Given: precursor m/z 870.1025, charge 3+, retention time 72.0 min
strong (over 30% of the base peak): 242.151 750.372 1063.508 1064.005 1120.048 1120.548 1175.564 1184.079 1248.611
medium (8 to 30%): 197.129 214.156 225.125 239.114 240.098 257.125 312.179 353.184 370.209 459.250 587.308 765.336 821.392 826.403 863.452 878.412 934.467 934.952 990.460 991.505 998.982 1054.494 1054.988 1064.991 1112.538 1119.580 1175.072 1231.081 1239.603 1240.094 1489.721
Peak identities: a2 (214.156), b2-17 (225.125), b2 (242.151), internal QQ (257.125), y2 (312.179), b3-17 (353.184), b3 (370.209), y3 (459.250), y4 (587.308), y5 (750.372), y6 (863.452), y14^2 (934.467), y15-17^2 (990.460), y7 (991.505), y15^2 (998.982), y16-18^2 (1054.494), y16-17^2 (1054.988), y16^2 (1063.508), y16^2 M+1 (1064.005), y8 (1119.580), y17^2 (1120.048), y17^2 M+1 (1120.548), y18-18^2 (1175.072), y18-17^2 (1175.564), y18^2 (1184.079), y19-17^2 (1239.603), y9 (1248.611), b12 (1489.721)
Possible identities: {"IQQIEELENQLEQQLYQFHR, carrying a sodium ion in place of a proton (+21.982 Da) at an undetermined site": "90%"}
Taxon: Dictyostelium discoideum

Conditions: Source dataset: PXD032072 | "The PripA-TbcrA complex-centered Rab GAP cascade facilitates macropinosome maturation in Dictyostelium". Organism(s): Dictyostelium discoideum. The digest was prepared with trypsin. Note that the data were acquired on Q Exactive with HCD fragmentation.